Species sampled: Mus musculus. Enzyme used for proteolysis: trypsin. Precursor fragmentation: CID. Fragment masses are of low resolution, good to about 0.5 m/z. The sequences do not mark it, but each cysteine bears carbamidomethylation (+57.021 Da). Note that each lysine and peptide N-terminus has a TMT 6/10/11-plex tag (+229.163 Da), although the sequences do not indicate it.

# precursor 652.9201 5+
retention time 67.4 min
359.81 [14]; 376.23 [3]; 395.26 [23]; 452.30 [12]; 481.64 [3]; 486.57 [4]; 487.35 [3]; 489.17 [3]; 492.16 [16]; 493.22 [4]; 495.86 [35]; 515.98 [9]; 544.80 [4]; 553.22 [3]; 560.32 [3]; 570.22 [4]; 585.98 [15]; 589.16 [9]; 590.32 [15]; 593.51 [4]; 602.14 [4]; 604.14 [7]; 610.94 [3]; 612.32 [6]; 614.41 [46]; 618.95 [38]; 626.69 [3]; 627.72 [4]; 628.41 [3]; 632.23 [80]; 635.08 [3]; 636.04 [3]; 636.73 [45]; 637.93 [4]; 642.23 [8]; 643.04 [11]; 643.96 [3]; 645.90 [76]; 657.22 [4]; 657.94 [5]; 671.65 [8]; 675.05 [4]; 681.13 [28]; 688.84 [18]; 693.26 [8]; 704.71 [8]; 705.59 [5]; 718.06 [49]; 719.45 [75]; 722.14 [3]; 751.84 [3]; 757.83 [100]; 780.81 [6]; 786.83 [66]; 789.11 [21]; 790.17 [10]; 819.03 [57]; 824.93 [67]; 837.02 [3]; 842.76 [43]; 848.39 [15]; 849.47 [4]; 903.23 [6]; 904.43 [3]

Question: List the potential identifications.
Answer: FDPEANSDDACTYHPGVPVFHDALK
Reliability: almost certain, 99%
Other contenders: -

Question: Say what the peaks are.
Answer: y2 (489.17) | y3 (560.32) | y11++ (704.71) | y12+++ (515.98) | y16+++ (681.13) | y17+++ (719.45) | y18+++ (757.83) | y19+++ (786.83) | y20+++ (824.93) | y21+++ (848.39) | b2 (492.16) | b3 (589.16) | b4 (718.06) | b5 (789.11) | b6 (903.23) | b2 isotope (493.22) | b5 isotope (790.17)

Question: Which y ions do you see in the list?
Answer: y2, y3, y11, y12, y16, y17, y18, y19, y20 and y21.